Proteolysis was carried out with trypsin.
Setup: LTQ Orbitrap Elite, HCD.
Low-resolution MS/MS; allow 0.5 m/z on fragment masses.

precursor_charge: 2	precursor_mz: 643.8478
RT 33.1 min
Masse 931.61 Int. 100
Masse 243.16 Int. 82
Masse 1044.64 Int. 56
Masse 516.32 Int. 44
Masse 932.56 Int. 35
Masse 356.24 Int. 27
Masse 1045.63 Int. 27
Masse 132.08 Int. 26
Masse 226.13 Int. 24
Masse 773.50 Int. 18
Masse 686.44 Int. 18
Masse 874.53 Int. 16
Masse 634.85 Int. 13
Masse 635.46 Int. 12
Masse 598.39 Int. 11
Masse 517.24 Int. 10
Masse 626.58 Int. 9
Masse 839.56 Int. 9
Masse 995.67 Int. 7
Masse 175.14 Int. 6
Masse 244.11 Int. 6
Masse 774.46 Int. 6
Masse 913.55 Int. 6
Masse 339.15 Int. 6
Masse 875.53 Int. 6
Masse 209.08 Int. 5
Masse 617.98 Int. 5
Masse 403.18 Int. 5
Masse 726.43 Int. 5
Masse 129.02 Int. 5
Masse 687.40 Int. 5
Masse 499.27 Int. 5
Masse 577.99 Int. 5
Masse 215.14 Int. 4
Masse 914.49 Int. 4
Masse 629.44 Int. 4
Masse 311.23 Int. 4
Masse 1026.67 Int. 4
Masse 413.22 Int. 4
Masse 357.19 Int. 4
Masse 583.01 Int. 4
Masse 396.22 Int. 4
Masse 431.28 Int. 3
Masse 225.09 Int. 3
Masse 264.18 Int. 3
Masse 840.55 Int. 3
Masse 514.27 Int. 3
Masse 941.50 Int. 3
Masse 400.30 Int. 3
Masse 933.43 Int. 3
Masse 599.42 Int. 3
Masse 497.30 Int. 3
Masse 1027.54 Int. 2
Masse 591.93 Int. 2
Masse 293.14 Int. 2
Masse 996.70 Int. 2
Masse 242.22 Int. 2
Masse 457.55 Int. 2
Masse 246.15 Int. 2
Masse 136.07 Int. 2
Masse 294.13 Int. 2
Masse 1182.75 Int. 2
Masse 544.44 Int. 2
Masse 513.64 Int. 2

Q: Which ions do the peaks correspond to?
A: {"175.14": "y1", "215.14": "a2", "225.09": "b2-H2O", "226.13": "b2-NH3", "243.16": "b2", "339.15": "b3-NH3", "356.24": "b3", "357.19": "b3+i", "396.22": "b4-NH3", "413.22": "b4", "497.30": "b5-NH3", "499.27": "y4-NH3", "514.27": "b5", "516.32": "y4", "517.24": "y4+i", "629.44": "y5", "634.85": "parent-H2O^2", "686.44": "y6", "687.40": "y6+i", "773.50": "y7", "774.46": "y7+i", "874.53": "y8", "875.53": "y8+i", "913.55": "y9-H2O", "931.61": "y9", "932.56": "y9+i", "1026.67": "y10-H2O", "1044.64": "y10", "1045.63": "y10+i"}

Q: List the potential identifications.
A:
1) NQIGTSGIPMIR [0.99]

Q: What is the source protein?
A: SLH domain-containing protein (Ccel_0846, B8I8I8, Ruminiclostridium cellulolyticum), residues 241 to 252.

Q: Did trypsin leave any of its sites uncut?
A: Zero.

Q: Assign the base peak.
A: The peak at m/z 931.61 is assigned to y9, which represents the last 9 residues (GTSGIPMIR), charge 1+.

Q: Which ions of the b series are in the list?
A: b2, b3, b4 and b5.